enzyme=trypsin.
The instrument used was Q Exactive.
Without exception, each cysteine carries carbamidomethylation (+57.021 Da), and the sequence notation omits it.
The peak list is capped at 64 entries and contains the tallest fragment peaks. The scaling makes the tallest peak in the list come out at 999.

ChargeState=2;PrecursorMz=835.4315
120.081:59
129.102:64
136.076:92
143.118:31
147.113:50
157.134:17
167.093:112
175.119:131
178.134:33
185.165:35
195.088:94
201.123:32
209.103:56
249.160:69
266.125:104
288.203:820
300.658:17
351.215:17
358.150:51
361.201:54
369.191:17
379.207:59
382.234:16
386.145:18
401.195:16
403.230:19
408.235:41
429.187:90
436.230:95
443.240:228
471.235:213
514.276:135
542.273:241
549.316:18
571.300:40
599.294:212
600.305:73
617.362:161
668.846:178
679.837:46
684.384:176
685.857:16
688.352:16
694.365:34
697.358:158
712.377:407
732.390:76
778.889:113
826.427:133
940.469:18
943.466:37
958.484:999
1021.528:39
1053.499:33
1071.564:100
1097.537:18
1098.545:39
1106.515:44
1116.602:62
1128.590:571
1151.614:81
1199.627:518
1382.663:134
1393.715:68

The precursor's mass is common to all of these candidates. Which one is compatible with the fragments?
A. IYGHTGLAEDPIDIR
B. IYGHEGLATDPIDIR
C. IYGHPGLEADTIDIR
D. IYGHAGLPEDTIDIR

D

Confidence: 99%
Ions assigned:
136.08: imm Y
167.09: internal GH-CO
175.12: y1
195.09: internal GH
209.10: internal HA
249.16: a2
266.13: internal GHA
288.20: y2
358.15: internal YGH
379.21: internal HAGL
403.23: y3
429.19: internal YGHA
443.24: a4
471.24: b4
514.28: a5
542.27: b5
571.30: a6
599.29: b6
617.36: y5
668.85: y12(2+)
684.38: a7
688.35: y13-H2O(2+)
694.37: b7-H2O
697.36: y13(2+)
712.38: b7
732.39: y6
778.89: y14(2+)
826.43: parent-H2O(2+)
940.47: y8-H2O
958.48: y8
1053.50: b10
1071.56: y9
1128.59: y10
1199.63: y11
1382.66: b13
1393.72: y13